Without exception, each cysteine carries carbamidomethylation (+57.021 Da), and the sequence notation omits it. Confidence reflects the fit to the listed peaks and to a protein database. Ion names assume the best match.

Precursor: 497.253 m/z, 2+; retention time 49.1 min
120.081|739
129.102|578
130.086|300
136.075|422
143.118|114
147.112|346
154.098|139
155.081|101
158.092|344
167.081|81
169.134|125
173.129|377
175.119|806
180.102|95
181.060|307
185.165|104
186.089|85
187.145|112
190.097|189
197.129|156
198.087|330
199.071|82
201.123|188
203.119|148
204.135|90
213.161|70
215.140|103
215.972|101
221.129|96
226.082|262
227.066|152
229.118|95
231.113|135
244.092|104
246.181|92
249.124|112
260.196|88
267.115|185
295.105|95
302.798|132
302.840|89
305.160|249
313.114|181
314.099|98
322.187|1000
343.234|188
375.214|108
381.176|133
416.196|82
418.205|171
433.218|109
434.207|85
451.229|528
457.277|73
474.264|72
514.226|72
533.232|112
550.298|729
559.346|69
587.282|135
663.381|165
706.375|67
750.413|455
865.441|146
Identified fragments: 120.081 = imm(F); 158.092 = y1-NH3; 173.129 = int SL-CO; 175.119 = y1; 185.165 = int LV-CO; 201.123 = int SL; 213.161 = int LV; 226.082 = b2-H2O; 227.066 = b2-NH3; 229.118 = int VE; 244.092 = b2; 305.160 = y2-NH3; 313.114 = b3-H2O; 314.099 = b3-NH3; 322.187 = y2; 433.218 = y3-H2O; 434.207 = y3-NH3; 451.229 = y3; 550.298 = y4; 663.381 = y5; 750.413 = y6; 865.441 = y7
Proposed peptide: QDSLVEFR 0.99
Modifications: none
Molecular formula: C43H68N12O15
Monoisotopic mass: 992.4927 Da
Bonds covered: 7 of 7
Taxon: Proteus mirabilis
Neutral mass: 992.491 Da

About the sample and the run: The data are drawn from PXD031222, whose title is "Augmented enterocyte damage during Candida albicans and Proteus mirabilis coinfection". The study's record names Candida albicans and Proteus mirabilis HI4320. Conditions of this sample: strain: HI4320; medium: KBM cell culture medium; treatment: none (unconditioned medium); time: 5 h. Protein cleavage by trypsin. Data acquired on Q Exactive HF.